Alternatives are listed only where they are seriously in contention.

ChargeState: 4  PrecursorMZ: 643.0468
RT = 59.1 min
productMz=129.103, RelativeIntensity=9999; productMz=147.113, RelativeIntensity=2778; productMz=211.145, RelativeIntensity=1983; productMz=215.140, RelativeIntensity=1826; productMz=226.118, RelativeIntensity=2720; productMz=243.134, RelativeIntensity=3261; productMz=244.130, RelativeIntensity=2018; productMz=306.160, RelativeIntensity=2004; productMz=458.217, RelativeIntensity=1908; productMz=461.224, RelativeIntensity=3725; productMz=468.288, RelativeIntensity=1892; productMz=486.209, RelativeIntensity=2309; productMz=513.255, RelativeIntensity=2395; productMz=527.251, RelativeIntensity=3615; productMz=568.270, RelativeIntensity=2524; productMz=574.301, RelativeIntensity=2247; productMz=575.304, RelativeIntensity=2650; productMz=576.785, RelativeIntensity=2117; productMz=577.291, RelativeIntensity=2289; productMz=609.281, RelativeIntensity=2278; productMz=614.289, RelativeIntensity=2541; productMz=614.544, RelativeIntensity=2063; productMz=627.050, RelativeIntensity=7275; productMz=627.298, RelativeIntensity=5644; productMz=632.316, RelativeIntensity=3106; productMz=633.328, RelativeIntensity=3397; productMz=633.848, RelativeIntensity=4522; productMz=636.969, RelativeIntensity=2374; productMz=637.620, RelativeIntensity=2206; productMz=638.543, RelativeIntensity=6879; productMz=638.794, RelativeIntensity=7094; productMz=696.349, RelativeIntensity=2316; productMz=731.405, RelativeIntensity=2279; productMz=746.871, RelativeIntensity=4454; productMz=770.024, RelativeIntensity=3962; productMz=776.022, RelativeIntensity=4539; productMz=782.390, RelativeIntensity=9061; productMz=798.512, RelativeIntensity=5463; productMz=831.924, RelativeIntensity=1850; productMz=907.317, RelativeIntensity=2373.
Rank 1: DKEEEM[+15.9949]EVATQKVDAMRQEMR
Assignment confidence: 0.90
Alternatives: -
PTMs: oxidation on M6
Elemental formula: C102H173N31O40S3
Precursor error: -1.4 ppm
Share of listed intensity explained: 50%
Cleavages seen: 10 of 20
Protein match: Serine/threonine-protein kinase MRCK beta (CDC42BPB, Q9Y5S2)
Annotated peaks:
- 226.118: b2-H2O
- 244.130: b2
- 306.160: y2
- 461.224: y7++
- 568.270: y9++
- 614.289: y20++++
- 614.544: y20++++ M+1
- 627.050: precursor-CH4SO++++
- 627.298: precursor-CH4SO++++ M+1
- 632.316: y10++
- 638.543: precursor-H2O++++
- 638.794: precursor-NH3++++
- 696.349: y11++
- 746.871: y12++
- 776.022: y19+++
- 782.390: y13++
- 831.924: y14++

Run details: The sample was taken from Homo sapiens. The sample was digested using trypsin. Fragmentation type: HCD.